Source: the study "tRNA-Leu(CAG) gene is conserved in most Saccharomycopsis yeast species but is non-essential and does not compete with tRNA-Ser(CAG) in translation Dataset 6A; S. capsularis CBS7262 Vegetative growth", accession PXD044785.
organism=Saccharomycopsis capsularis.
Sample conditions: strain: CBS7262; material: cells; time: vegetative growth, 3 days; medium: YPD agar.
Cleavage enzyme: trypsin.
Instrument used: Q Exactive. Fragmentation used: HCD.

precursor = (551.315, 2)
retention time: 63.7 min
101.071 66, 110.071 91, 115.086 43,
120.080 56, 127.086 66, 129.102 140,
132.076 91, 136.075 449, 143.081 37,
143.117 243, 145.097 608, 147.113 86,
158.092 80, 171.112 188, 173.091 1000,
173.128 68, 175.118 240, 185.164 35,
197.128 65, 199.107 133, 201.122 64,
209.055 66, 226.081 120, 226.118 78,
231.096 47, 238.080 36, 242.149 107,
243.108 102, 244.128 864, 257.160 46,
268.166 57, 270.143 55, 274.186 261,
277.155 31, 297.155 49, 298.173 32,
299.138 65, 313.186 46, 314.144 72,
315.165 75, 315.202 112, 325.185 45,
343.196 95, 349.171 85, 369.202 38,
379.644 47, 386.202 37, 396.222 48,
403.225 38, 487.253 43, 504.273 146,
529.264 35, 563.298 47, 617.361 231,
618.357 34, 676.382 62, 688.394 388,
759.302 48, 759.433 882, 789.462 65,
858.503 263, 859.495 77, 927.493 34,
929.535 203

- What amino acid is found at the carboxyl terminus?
  That is arginine (R).

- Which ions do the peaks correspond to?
  175.118 -> y1 +R, 274.186 -> y2 +V, 403.225 -> y3 +E, 504.273 -> y4 +T, 617.361 -> y5 +L, 688.394 -> y6 +A, 759.433 -> y7 +A, 858.503 -> y8 +V, 929.535 -> y9 +A, 173.091 -> b2 +TA, 244.128 -> b3 +A, 343.196 -> b4 +V, 158.092 -> y1-NH3, 257.160 -> y2-NH3, 386.202 -> y3-NH3, 487.253 -> y4-NH3, 226.118 -> b3-H2O, 325.185 -> b4-H2O, 396.222 -> b5-H2O, 145.097 -> a2, 315.202 -> a4, 115.086 -> internal AA-CO, 143.081 -> internal AA, 143.117 -> internal AV-CO, 171.112 -> internal AV, 231.096 -> internal TE, 242.149 -> internal AAV, 313.186 -> internal AAVA

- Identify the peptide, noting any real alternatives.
  TAAVAALTEVR, probability 99%

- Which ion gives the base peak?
  The m/z 173.091 peak is b2, meaning the first 2 residues (TA), charge 1+.

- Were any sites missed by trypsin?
  The peptide contains none.